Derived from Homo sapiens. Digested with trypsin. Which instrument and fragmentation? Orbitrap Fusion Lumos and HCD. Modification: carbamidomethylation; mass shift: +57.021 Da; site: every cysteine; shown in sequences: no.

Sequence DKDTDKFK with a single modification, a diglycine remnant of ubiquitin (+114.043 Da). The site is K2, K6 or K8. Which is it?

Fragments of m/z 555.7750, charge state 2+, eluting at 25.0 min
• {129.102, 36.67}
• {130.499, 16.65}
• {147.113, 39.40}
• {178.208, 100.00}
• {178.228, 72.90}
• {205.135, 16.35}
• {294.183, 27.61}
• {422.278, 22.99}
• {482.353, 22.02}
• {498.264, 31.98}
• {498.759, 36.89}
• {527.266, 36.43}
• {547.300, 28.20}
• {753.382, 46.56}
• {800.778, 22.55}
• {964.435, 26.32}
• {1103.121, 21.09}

Compatible with y3 at 422.278 and y6 at 753.382: K2. Not compatible: K6. The observation of y1 at 147.113, y2 at 294.183 and y6 at 753.382 is consistent with K2 and inconsistent with K8. The location is K2: DK[+114.0429]DTDKFK.

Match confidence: 99%
Assignments: y6 (753.382), y1 (147.113), y1-H2O (129.102), y7²⁺ (498.264), y2 (294.183), b7 (964.435), y3 (422.278)